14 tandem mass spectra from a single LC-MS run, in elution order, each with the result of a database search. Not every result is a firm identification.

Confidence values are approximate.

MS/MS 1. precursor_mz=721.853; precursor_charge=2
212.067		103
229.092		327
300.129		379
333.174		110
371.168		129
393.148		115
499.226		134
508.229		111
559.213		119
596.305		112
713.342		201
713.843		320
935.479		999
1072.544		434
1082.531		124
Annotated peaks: none
Matches: no peptide assigned

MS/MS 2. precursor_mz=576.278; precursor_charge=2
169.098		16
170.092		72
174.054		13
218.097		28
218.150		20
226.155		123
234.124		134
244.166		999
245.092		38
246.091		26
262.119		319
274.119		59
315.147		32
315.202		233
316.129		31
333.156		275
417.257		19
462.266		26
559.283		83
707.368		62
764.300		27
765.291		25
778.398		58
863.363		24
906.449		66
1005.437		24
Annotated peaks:
218.150 y2
707.368 y7
778.398 y8
906.449 y9
246.091 b2
764.300 b7
863.363 b8
1005.437 b10
218.097 a2
Matches:
1. NMQAPEAVAAK, carrying a sodium ion in place of a proton (+21.982 Da) at an undetermined site (0.40)

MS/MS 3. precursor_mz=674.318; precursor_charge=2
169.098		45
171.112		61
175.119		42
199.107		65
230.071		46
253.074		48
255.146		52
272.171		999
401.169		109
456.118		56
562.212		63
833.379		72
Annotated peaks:
175.119 y1
272.171 y2
833.379 y7
199.107 b2
401.169 b4
255.146 y2-NH3
171.112 a2
169.098 PA internal
562.212 PADYD internal
Matches:
1. PTSDLPADYDPR at M+1 (0.85)
Intensity explained: 91%

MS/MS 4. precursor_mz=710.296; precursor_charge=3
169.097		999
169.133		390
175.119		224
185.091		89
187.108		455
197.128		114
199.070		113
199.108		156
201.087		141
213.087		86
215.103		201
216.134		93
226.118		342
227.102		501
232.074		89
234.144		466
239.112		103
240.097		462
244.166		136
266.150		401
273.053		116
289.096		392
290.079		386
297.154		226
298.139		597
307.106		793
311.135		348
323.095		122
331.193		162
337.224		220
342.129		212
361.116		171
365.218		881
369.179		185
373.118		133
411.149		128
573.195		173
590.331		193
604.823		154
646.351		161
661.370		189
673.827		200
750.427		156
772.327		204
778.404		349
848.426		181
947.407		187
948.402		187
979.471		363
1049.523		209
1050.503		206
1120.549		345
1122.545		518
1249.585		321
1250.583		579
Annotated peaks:
307.106 y2
169.097 b2
266.150 b3
365.218 b4
590.331 b6
661.370 b7
1250.583 b12
289.096 y2-H2O
290.079 y2-NH3
361.116 y3-NH3
337.224 a4
297.154 PQA internal
373.118 PDC[Carbamidomethyl] internal
573.195 PDC[Carbamidomethyl]EA internal
Matches:
1. PAPVPQAC[Carbamidomethyl]SIDNPDC[Carbamidomethyl]EAC[Carbamidomethyl]Q (0.90)
Intensity explained: 37%; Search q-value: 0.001; Organism: Pseudomonas aeruginosa

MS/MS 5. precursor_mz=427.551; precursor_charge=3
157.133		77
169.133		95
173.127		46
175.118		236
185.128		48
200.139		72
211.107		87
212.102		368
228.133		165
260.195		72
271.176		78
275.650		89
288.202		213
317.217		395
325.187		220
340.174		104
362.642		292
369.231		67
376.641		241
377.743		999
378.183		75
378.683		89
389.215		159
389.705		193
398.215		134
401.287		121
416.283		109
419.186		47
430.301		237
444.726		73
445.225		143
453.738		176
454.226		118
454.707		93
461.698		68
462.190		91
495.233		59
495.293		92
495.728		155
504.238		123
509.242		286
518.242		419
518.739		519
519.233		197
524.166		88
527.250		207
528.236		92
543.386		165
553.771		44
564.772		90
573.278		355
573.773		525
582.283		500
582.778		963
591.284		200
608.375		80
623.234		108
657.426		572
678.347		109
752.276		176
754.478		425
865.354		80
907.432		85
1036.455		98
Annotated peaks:
260.195 y2
317.217 y3
416.283 y4
591.284 y10(2+)
228.133 b2
524.166 b4
623.234 b5
752.276 b6
865.354 b7
518.739 y9-NH3(2+)
582.283 y10-H2O(2+)
582.778 y10-NH3(2+)
211.107 b2-NH3
200.139 a2
Matches:
1. VQEEVEIVGIK with a calcium ion in place of two protons (+37.947 Da) (unlocalised) (0.90)
Organism: Pseudomonas aeruginosa

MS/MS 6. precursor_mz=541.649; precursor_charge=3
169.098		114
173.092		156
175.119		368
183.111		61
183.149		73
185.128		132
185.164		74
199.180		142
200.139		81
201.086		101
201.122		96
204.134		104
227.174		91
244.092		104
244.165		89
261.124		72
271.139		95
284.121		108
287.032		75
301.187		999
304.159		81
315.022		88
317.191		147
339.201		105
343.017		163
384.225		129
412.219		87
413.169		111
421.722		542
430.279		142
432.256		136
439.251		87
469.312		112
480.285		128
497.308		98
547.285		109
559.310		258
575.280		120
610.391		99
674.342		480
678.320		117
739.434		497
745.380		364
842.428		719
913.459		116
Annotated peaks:
175.119 y1
317.191 y3
430.279 y4
559.310 y5
674.342 y6
745.380 y7
842.428 y8
421.722 y8(2+)
913.459 y9
384.225 b4
497.308 b5
610.391 b6
480.285 b5-NH3
469.312 a5
169.098 AP internal
185.128 IA internal
199.180 LL-CO internal
227.174 LL internal
271.139 GNV internal
284.121 PAD internal
339.201 VAPA internal
Matches:
1. LGNVLLVAPADEIAAR at M+1 (0.99)
Intensity explained: 55%; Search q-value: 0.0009; Organism: Pseudomonas aeruginosa

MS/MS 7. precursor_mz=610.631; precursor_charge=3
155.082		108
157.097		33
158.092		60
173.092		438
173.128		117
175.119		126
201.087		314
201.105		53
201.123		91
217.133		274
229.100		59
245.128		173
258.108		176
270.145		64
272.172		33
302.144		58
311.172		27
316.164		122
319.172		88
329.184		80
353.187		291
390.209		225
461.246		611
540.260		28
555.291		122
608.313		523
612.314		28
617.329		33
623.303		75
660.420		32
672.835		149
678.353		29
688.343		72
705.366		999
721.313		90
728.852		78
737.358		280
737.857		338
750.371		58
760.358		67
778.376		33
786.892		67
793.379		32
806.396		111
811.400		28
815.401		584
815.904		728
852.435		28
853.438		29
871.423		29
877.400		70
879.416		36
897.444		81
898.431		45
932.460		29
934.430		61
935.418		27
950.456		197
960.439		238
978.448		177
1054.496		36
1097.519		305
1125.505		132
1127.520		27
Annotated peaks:
175.119 y1
319.172 y3
390.209 y4
461.246 y5
608.313 y6
705.366 y7
353.187 y7(2+)
852.435 y8
555.291 y11(2+)
612.314 y12(2+)
737.358 y14(2+)
786.892 y15(2+)
815.401 y16(2+)
201.087 b2
258.108 b3
721.313 b7
877.400 b9
978.448 b10
158.092 y1-NH3
302.144 y3-NH3
688.343 y7-NH3
778.376 y15-NH3(2+)
806.396 y16-H2O(2+)
960.439 b10-H2O
173.092 a2
950.456 a10
157.097 GV internal
217.133 FP-CO internal
245.128 FP internal
316.164 PFA internal
737.857 y14(2+) 13C
815.904 y16(2+) 13C
853.438 y8 13C
Matches:
1. AEGVEVNVGTFPFAASGR + a sodium ion in place of a proton (+21.982 Da) (site open) (0.90)
Organism: Pseudomonas aeruginosa

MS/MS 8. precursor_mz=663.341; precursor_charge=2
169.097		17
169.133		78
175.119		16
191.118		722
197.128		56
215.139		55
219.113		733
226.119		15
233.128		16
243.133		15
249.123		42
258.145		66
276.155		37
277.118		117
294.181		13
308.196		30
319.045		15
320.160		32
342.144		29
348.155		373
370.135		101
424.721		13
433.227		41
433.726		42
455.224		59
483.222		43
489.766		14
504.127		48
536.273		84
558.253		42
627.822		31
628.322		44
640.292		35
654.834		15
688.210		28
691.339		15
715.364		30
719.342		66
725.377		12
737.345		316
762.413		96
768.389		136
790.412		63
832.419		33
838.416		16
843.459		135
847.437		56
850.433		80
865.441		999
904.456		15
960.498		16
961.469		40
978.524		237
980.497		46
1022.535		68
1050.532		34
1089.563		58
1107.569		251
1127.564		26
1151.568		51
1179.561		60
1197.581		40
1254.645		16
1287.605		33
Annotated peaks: none
Matches: unassigned

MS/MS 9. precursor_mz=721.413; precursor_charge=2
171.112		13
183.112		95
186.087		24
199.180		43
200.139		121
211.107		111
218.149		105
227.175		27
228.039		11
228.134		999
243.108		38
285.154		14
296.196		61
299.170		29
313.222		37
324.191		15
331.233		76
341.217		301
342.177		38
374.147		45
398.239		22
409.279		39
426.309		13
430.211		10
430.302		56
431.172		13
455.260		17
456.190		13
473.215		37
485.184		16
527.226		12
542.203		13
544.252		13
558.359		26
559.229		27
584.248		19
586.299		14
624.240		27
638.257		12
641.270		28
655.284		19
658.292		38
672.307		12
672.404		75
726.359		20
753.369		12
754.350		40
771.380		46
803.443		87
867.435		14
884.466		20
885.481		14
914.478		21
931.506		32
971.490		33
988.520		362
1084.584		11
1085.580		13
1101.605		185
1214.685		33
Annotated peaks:
218.149 y2
331.233 y3
430.302 y4
558.359 y5
672.404 y6
803.443 y7
931.506 y8
988.520 y9
1101.605 y10
1214.685 y11
228.134 b2
341.217 b3
884.466 b8
914.478 y8-NH3
971.490 y9-NH3
1084.584 y10-NH3
211.107 b2-NH3
324.191 b3-NH3
867.435 b8-NH3
200.139 a2
313.222 a3
171.112 LG internal
186.087 GQ internal
199.180 IL-CO internal
227.175 IL internal
243.108 NQ internal
299.170 LGQ internal
342.177 NQV internal
374.147 QMN internal
398.239 NILG internal
430.211 LGQM internal
431.172 GQMN internal
455.260 NQVI internal
473.215 MNQV internal
1085.580 y10-NH3 13C
Matches:
1. LNILGQMNQVIAK (0.99)
Intensity explained: 83%; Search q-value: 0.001; Organism: Pseudomonas aeruginosa

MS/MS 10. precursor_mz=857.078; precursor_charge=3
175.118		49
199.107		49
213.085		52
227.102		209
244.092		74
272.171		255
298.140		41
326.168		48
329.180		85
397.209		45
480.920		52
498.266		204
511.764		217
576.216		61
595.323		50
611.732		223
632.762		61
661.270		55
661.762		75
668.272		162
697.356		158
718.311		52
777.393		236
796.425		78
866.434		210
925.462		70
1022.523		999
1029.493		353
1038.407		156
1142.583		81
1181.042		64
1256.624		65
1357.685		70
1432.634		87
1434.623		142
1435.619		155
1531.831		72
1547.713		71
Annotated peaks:
175.118 y1
272.171 y2
498.266 y4
697.356 y6
796.425 y7
925.462 y8
1022.523 y9
511.764 y9(2+)
1531.831 y14
326.168 b3
1038.407 b10
1434.623 b14
1547.713 b15
199.107 PE-CO internal
213.085 PD internal
227.102 PE internal
298.140 PEA internal
397.209 PEAV internal
1435.619 b14 13C
Matches:
1. IPDGDAQGFDPEAVLPEVAQPEPR and a sodium ion in place of a proton (+21.982 Da), position not fixed by the fragments (0.40)

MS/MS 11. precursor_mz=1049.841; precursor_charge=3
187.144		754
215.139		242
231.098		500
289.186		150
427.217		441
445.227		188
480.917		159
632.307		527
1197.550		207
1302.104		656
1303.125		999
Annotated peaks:
289.186 y3
632.307 y6
1302.104 y23(2+)
215.139 b2
445.227 b4
427.217 b4-H2O
187.144 a2
231.098 TE internal
Matches:
1. TITEVPIWC[Carbamidomethyl]SSDLRDGNQSLIEPMDAAK at M+1 (0.60)

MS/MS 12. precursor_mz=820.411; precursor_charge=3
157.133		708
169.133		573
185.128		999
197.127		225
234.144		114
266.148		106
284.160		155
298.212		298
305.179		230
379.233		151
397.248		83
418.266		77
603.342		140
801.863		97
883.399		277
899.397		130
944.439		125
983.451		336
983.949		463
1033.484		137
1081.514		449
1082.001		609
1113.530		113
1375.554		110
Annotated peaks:
234.144 y2
305.179 y3
418.266 y4
603.342 y6
801.863 y15(2+)
883.399 y16(2+)
983.451 y18(2+)
1081.514 y20(2+)
185.128 b2
298.212 b3
157.133 a2
169.133 PV-CO internal
197.127 PV internal
266.148 PVS-H2O internal
284.160 PVS internal
983.949 y18(2+) 13C
Matches:
1. AIIPVSLYGQC[Carbamidomethyl]ADFDAINAIASK plus a sodium ion in place of a proton (+21.982 Da), site not determined (0.40)

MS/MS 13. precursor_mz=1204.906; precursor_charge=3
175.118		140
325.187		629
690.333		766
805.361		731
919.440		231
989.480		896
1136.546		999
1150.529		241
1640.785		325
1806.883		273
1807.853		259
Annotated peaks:
175.118 y1
690.333 y6
805.361 y7
989.480 y9
1136.546 y10
1807.853 y17
325.187 PLN internal
Matches:
1. FESTLDDLSASISDPLNPASSN[Deamidated]TLFALDQMNAAR (0.30)
2. FESTLDDLSASISDPLN[Deamidated]PASSNTLFALDQMNAAR (0.15)
3. FESTLDDLSASISDPLNPASSNTLFALDQMNAAR at M+1 (0.10)
Either deamidation, or the instrument picked a heavier isotope.

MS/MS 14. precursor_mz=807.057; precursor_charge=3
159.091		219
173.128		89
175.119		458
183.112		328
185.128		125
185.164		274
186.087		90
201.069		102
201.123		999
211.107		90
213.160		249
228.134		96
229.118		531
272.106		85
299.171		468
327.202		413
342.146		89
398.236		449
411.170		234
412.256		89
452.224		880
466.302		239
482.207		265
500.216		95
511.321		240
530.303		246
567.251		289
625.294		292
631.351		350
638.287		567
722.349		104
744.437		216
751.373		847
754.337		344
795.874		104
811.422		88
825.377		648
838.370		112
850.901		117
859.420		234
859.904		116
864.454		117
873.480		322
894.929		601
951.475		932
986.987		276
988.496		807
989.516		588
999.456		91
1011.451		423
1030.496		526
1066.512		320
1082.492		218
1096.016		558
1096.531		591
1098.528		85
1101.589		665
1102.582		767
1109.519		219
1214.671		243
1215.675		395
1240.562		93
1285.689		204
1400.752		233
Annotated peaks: none
Matches: no reliable match

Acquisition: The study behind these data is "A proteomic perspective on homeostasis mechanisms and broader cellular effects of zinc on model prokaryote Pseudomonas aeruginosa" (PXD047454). Material from Pseudomonas aeruginosa PAO1 was analysed. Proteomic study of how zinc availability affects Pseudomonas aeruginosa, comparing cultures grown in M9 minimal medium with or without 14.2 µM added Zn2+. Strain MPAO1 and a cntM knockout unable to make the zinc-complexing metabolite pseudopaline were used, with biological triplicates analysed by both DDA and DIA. Protease for the digest: trypsin. Note that the instrument was Q Exactive.